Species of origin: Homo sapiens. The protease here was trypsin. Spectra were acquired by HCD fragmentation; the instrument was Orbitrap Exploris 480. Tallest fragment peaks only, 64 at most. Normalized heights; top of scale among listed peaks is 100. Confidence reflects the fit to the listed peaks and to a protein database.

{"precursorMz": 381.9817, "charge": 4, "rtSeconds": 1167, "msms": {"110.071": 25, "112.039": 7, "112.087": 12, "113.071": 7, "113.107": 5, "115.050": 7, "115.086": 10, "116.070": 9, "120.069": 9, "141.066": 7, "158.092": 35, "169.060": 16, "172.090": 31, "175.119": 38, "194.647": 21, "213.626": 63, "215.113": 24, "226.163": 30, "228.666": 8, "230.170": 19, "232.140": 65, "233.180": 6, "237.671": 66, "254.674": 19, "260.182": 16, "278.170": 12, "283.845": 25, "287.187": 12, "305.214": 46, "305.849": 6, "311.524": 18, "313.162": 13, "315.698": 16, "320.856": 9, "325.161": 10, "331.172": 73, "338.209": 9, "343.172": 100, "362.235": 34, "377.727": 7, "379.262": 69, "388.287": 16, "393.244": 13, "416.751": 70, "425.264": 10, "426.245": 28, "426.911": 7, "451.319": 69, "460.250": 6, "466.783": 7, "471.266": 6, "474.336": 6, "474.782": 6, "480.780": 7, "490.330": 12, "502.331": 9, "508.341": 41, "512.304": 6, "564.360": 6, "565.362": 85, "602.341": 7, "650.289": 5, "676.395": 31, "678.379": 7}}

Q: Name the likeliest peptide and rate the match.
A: {"[+42.0106]-SGRGK[+304.2071]QGGK[+304.2071]": "90%"}

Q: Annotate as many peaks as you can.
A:
112.087 → imm R-17
169.060 → b2-18
172.090 → b3^2
226.163 → y1^2
254.674 → y2^2
278.170 → b5^3
305.214 → intact tag
320.856 → b6^3
325.161 → b3-18
343.172 → b3
377.727 → precursor-17^4
416.751 → b5^2
451.319 → y1
480.780 → b6^2
490.330 → y2-18
508.341 → y2
565.362 → y3
676.395 → y4-17

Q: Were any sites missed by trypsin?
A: Uncut after R3 and K5; total 2.

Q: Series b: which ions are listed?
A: b3, b5 and b6.

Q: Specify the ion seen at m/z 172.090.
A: What appears at m/z 172.090 is b3^2, namely the first 3 residues (SGR), charge 2+.

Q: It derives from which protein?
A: Histone H2A type 1-A (H2AC1, Q96QV6), residues 2 to 10 (not unique: other genes encoding it, 11).